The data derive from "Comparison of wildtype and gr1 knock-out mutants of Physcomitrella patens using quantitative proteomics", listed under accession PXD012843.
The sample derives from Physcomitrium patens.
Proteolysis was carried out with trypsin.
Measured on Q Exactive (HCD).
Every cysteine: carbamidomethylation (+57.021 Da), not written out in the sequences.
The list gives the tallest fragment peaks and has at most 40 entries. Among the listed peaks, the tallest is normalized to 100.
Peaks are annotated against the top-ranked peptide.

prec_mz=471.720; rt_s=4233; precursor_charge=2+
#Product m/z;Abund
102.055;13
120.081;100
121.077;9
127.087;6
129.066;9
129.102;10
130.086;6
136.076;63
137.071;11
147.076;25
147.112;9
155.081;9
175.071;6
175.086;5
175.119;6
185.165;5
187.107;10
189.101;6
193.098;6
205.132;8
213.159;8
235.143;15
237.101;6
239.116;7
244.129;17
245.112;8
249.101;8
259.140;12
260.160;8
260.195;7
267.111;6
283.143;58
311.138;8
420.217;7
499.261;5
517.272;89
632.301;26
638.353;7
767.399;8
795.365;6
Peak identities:
ion	m/z
y1	175.119
y4	420.217
y5	517.272
y5^2	259.140
y6	632.301
y7	795.365
b2	311.138
y5-H2O	499.261
a2	283.143
imm(F)	120.081
imm(Y)	136.076
Likeliest peptide: FYDPTSGR - 99%
Modified residues: none
Chemical formula: C42H59N11O14
Theoretical neutral mass: 941.4243 Da
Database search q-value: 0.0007
From protein: Uncharacterized protein (LOC112283755, A9TKP2)
Protein positions: 1094-1101
Species: Physcomitrium patens
Neutral mass: 941.425 Da